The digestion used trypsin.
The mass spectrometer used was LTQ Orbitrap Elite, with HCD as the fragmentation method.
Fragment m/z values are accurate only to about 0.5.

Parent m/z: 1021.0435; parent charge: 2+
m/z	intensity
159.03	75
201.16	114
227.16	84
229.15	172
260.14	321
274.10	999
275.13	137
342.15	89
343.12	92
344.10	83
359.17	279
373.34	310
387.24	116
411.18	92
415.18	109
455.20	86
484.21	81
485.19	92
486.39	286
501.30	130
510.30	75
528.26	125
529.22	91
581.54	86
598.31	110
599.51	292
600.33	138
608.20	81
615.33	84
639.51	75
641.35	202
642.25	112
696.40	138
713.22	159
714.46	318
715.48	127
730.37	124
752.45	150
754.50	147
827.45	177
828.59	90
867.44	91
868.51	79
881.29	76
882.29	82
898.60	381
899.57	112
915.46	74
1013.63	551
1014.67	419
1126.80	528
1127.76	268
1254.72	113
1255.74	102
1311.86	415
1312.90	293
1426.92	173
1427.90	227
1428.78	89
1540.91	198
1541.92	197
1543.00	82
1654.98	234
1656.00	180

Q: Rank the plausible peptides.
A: TGDINNDGQIDALDLLLLK (0.99)

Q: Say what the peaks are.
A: 159.03: b(2), 260.14: y(2), 274.10: b(3), 359.17: a(4), 373.34: y(3), 387.24: b(4), 484.21: b(5)-NH3, 486.39: y(4), 501.30: b(5), 581.54: y(5)-H2O, 598.31: b(6)-NH3, 599.51: y(5), 600.33: y(5) isotope, 615.33: b(6), 696.40: y(6)-H2O, 713.22: b(7)-NH3, 714.46: y(6), 715.48: y(6) isotope, 730.37: b(7), 827.45: y(7), 828.59: y(7) isotope, 898.60: y(8), 899.57: y(8) isotope, 915.46: b(9), 1013.63: y(9), 1014.67: y(9) isotope, 1126.80: y(10), 1127.76: y(10) isotope, 1254.72: y(11), 1255.74: y(11) isotope, 1311.86: y(12), 1312.90: y(12) isotope, 1426.92: y(13), 1540.91: y(14), 1541.92: y(14) isotope, 1654.98: y(15), 1656.00: y(15) isotope

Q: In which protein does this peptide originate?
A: cellulase (Ccel_1242, B8I0M3, Ruminiclostridium cellulolyticum), residues 566 to 584.

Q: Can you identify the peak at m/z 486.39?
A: m/z 486.39 = y(4); the last 4 residues (LLLK), charge 1+.

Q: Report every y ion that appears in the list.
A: y2, y3, y4, y5, y6, y7, y8, y9, y10, y11, y12, y13, y14 and y15.

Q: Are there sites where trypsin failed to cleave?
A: It has none.